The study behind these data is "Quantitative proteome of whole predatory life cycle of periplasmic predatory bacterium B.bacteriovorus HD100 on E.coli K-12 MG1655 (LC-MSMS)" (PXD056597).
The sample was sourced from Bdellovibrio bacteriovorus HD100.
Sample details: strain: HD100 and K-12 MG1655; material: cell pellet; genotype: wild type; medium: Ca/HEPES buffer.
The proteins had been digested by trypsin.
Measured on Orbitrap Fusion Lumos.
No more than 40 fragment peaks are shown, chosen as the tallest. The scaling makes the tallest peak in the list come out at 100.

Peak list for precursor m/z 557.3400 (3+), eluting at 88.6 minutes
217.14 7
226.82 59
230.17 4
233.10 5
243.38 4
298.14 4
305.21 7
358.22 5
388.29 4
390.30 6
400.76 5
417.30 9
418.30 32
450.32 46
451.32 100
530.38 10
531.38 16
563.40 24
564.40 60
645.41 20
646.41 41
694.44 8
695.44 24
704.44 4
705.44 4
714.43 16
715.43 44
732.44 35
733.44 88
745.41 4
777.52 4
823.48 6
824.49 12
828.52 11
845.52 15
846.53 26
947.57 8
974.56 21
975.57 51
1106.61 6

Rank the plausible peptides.
[+304.2071]-IIDSLEMLK[+304.2071] (prob. 99%)

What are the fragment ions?
305.21 is cleaved tag | 390.30 is a1 | 418.30 is b1 | 451.32 is y1 | 531.38 is b2 | 564.40 is y2 | 646.41 is b3 | 695.44 is y3 | 705.44 is a4 | 715.43 is b4-H2O | 733.44 is b4 | 824.49 is y4 | 828.52 is b5-H2O | 846.53 is b5 | 947.57 is a6 | 975.57 is b6 | 1106.61 is b7

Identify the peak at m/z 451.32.
m/z 451.32 = y1; the last residue (K), charge 1+.

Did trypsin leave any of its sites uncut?
No, none.

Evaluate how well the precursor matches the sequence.
We calculate m/z 557.3400, so the error is 0.0 ppm.